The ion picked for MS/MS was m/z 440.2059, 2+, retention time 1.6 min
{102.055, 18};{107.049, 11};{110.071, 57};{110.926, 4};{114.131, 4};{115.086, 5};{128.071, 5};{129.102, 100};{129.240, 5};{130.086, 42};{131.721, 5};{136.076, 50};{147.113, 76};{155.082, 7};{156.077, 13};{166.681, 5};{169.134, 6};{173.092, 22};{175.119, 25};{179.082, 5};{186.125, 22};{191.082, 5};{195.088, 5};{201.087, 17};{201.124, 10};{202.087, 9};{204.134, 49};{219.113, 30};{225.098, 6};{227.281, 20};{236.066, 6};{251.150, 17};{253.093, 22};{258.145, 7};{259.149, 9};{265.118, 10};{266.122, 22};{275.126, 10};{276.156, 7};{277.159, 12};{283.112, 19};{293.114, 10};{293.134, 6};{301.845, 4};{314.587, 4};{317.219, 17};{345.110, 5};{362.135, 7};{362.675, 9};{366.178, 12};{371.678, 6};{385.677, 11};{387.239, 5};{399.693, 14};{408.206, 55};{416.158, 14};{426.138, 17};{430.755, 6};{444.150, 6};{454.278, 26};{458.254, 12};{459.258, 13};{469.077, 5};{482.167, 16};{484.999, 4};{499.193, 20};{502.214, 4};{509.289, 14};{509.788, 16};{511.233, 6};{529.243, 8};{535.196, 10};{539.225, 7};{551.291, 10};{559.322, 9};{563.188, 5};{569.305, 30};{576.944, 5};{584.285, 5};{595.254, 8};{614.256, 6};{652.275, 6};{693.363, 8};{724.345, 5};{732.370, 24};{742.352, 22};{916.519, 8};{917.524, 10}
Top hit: M(ox)YDHLGK [confident, 99%]
Mods: oxidation on M1 | Cleavages seen: 6 of 6 | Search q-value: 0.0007 | Neutral mass: 878.397 Da
Fragment ions:
y1: 147.113
y2: 204.134
y3: 317.219
y4: 454.278
y5: 569.305
y6: 732.370
b3: 426.138
b4: 563.188
y1-H2O: 129.102
y1-NH3: 130.086
y2-H2O: 186.125
y5-H2O: 551.291
b3-CH4SO: 362.135
b4-CH4SO: 499.193
a2: 283.112
a4: 535.196
p-CH4SO++: 408.206
internal-DHL: 366.178
internal-YDH: 416.158
internal-YDHL: 529.243
imm(H): 110.071
imm(Y): 136.076

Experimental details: Enzymatic digestion was performed using trypsin. Frag. method: HCD.